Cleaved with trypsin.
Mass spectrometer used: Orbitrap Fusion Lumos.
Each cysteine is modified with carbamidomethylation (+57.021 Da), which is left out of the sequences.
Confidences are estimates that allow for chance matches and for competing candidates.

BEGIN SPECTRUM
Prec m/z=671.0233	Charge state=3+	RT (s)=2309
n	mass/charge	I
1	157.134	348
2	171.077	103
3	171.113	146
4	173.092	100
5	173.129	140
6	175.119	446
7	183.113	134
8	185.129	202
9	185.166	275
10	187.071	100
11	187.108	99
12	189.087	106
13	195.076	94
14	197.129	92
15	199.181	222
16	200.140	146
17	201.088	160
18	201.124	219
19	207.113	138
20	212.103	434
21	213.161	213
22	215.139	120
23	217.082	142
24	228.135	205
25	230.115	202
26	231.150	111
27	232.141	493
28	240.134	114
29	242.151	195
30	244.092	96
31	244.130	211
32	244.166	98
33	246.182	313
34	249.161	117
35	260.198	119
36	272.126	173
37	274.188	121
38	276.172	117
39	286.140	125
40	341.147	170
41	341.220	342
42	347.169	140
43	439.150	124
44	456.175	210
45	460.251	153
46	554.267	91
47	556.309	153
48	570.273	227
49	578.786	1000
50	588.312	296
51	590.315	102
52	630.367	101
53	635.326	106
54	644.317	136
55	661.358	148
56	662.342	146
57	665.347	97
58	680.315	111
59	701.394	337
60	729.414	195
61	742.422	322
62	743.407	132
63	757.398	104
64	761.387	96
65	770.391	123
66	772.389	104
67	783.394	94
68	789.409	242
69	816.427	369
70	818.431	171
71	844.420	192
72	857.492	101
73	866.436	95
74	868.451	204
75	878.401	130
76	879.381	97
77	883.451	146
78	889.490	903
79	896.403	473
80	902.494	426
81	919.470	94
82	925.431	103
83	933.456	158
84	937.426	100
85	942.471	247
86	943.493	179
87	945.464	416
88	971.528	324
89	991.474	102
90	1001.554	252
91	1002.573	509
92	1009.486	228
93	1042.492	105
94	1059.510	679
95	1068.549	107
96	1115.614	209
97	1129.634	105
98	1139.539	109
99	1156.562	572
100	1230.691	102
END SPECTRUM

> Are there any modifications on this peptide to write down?
Nope.

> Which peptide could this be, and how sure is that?
KFTSTDTDIIFNRPEVK
How sure: almost certain, 99%
Close rivals: nothing close

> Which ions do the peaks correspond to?
246.182 → y2+
742.422 → y6+
889.490 → y7+
1002.573 → y8+
1230.691 → y10+
868.451 → y15++
276.172 → b2+
896.403 → b8+
1009.486 → b9+
635.326 → b11++
770.391 → b13++
883.451 → b15++
878.401 → b8-H2O+
879.381 → b8-NH3+
991.474 → b9-H2O+
761.387 → b13-H2O++
665.347 → prec-NH3+++

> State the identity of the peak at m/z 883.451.
At m/z 883.451 the ion is b15++, which denotes the first 15 residues (KFTSTDTDIIFNRPE), charge 2+.

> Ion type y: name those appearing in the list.
y2, y6, y7, y8, y10 and y15.

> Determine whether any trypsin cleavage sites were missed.
Number missed: 1, directly after K1.